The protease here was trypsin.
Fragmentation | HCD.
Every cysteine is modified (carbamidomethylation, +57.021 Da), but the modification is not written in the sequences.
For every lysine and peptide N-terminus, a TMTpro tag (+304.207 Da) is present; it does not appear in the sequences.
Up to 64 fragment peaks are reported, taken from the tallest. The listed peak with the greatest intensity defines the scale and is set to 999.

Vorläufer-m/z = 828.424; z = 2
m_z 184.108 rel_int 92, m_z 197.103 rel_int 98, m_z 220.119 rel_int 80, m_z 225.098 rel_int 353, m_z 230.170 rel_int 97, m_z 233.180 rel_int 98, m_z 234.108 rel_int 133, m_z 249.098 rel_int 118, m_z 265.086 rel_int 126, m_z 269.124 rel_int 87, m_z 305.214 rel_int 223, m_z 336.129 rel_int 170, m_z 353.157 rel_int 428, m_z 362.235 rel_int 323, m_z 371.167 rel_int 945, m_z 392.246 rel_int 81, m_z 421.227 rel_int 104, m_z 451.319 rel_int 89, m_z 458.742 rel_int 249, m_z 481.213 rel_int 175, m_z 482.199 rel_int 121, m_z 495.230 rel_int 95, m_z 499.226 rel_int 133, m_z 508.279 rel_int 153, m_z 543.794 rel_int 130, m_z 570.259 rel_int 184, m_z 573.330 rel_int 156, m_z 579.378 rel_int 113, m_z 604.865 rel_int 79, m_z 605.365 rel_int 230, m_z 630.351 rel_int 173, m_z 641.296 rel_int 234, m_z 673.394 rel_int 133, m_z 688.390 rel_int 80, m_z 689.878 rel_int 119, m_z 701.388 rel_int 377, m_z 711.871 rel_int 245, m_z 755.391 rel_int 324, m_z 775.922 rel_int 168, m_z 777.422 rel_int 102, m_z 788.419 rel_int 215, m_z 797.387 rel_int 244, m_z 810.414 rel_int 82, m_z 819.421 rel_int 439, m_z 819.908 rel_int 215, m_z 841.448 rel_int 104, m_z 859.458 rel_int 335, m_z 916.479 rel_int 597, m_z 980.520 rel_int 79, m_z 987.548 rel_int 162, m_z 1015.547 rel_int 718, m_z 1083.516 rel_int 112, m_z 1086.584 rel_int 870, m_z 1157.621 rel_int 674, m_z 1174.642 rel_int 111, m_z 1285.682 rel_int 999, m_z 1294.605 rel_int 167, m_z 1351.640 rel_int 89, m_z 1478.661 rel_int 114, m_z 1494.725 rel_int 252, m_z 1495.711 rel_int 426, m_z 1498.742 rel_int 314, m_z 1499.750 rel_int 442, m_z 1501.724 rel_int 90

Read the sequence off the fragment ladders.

For precursor m/z 828.424 and charge 2+: neutral mass 1654.833 Da.

The y series is read from the C-terminus and starts from water plus a proton (19.018):
y2 234.108: +215.090 = a mass that would fit N + T, or Q + S
y3 371.167: +137.059 = H
y4 499.226: +128.059 = Q
y5 570.259: +71.033 = A
y6 641.296: +71.037 = A
y(n) 797.387: +156.091 = a mass that would fit R, or G + V
y(n) 1083.516: +286.129 = a gap, left open
y(n) 1294.605: +211.089 = a mass that would fit N + P
What is left from the last y ion to MH+: 361.24 = G with the terminal +304.21

b ions: N-terminus first, starting mass one proton (1.007):
b1 362.235: +361.228 = G with the terminal +304.21
b3 573.330: +211.095 = a mass that would fit N + P
b4 630.351: +57.021 = G
b5 701.388: +71.037 = A
b6 788.419: +87.031 = S
b7 859.458: +71.039 = A
b8 916.479: +57.021 = G
b9 1015.547: +99.068 = V
b10 1086.584: +71.037 = A
b11 1157.621: +71.037 = A
b12 1285.682: +128.061 = Q
What is left from the last b ion to MH+ less water: 352.15 = a gap, left open

The steps fix G<gap 211.095>GASAGVAAQH<gap 215.090>, where a mass stands for residues that they leave open.

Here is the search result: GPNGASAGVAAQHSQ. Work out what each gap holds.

PN accounts for the 211.095 gap (calc. 211.096).
SQ accounts for the 215.090 gap (calc. 215.091).
Calculated mass 1654.835 Da; observed 1654.833 Da.

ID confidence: 0.99
Assignments: 197.10 [int. HS-CO], 225.10 [int. HS], 234.11 [y2], 269.12 [int. PNG], 305.21 [tag ion], 353.16 [y3-H2O], 362.24 [b1], 371.17 [y3], 481.21 [y4-H2O], 482.20 [y4-NH3], 499.23 [y4], 570.26 [y5], 573.33 [b3], 630.35 [b4], 641.30 [y6], 673.39 [a5], 701.39 [b5], 711.87 [b13++], 755.39 [b14++], 788.42 [b6], 797.39 [y8], 819.42 [precursor-H2O++], 819.91 [precursor-NH3++], 841.45 [b7-H2O], 859.46 [b7], 916.48 [b8], 987.55 [a9], 1015.55 [b9], 1083.52 [y12], 1086.58 [b10], 1157.62 [b11], 1285.68 [b12], 1294.61 [y14]